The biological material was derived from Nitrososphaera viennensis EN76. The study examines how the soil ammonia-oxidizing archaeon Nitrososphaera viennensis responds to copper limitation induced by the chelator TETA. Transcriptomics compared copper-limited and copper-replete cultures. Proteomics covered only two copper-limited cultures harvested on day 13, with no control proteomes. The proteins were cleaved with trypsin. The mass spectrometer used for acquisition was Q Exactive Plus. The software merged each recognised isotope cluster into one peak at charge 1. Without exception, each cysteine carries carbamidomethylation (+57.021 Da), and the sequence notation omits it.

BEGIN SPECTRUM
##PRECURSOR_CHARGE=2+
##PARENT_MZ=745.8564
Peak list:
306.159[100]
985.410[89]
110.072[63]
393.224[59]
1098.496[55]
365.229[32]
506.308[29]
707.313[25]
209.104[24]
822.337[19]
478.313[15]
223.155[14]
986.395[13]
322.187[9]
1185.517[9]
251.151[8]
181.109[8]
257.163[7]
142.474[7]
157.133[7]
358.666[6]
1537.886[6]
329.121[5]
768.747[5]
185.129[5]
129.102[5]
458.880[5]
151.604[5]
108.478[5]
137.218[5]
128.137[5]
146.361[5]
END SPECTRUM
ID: ALAHIYDATGGDMR (prob. 90%)
PTMs: none | Chemical formula: C63H99N19O21S | Theoretical neutral mass: 1489.6984 Da | Precursor error: -0.1 ppm | Bonds covered: 6 of 13 | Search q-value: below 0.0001 | Protein: Replication factor C small subunit (rfcS, A0A060HG31) | Stretches of unproven order: A1-L2, A3-H4, A8-D12, M13-R14
Ion assignments:
110.072 Imm-H
157.133 a2
181.109 internal AH-28
185.129 b2
209.104 internal AH
223.155 internal HI-28
251.151 internal HI
306.159 y2
322.187 internal LAH
365.229 a4
393.224 b4
478.313 a5
506.308 b5
707.313 y7
822.337 y8
985.410 y9
1098.496 y10